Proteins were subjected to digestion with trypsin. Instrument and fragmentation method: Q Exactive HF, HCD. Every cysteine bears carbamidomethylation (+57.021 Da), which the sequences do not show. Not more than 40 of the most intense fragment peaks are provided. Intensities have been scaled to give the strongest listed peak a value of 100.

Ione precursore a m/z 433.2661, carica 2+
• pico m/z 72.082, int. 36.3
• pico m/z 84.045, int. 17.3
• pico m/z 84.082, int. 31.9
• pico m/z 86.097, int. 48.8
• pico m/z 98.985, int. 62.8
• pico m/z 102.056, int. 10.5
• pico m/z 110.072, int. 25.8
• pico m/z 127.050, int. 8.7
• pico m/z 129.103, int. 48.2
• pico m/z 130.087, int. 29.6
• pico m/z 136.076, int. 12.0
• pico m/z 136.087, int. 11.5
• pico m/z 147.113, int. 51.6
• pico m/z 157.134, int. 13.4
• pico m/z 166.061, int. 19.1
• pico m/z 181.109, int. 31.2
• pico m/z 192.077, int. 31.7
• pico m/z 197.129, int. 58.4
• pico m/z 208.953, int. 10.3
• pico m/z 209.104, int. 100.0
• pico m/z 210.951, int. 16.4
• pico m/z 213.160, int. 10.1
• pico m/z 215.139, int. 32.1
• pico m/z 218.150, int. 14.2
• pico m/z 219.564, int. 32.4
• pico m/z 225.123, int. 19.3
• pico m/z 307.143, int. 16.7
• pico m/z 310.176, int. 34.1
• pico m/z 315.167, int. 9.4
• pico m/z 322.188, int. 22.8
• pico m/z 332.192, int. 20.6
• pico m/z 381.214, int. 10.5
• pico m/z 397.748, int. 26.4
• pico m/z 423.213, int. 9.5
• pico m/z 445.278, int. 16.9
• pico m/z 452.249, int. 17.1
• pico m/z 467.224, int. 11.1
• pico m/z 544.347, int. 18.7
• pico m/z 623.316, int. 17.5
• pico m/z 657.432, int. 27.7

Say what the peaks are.
  72.082 imm. V
  84.082 imm. K-NH3
  86.097 imm. L/I
  110.072 imm. H
  129.103 y1-H2O
  130.087 y1-NH3
  147.113 y1
  181.109 a2
  209.104 b2
  213.160 internal-LV
  218.150 y2
  315.167 y3-NH3
  322.188 b3
  332.192 y3
  397.748 y7^2
  445.278 y4
  544.347 y5
  657.432 y6

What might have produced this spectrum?
AHLVLNAK
Match confidence: confident
Not ruled out: none

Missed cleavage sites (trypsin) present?
None.

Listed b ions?
b2 and b3.

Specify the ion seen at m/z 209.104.
Identity of m/z 209.104: b2 - the first 2 residues (AH), charge 1+.